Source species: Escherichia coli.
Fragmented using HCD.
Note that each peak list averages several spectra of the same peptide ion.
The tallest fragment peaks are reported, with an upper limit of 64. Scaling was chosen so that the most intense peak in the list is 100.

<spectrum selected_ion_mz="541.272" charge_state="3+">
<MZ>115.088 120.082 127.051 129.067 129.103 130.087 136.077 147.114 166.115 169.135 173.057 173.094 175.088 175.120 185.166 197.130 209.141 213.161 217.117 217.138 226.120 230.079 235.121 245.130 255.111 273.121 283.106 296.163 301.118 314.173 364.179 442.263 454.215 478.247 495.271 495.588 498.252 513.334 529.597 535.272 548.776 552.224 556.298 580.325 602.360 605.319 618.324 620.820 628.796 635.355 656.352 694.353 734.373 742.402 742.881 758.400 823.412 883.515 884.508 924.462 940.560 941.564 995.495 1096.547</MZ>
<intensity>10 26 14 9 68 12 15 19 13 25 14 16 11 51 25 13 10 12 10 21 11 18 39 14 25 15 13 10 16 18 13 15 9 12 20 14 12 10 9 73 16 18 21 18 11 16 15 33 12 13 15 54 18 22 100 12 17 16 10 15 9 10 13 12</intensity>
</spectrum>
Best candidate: HPFEGVLHNMERR
Estimated probability: 99%
Theoretical neutral mass: 1620.7943 Da
Bond coverage: 7 of 12
Protein match: UvrABC system protein A (uvrA, P0A698)
Order taken from the database: G5-V6, L7-E11
Peak labels: 742.881 [y12^2], 535.272 [prec-18^3], 694.353 [y11^2], 175.120 [y1], 235.121 [b2], 620.820 [y10^2], 120.082 [imm(F)], 556.298 [y9^2], 734.373 [y12-17^2], 442.263 [y3-18], 495.588 [y12^3], 364.179 [b3-18], 166.115 [y2^2], 478.247 [y7^2]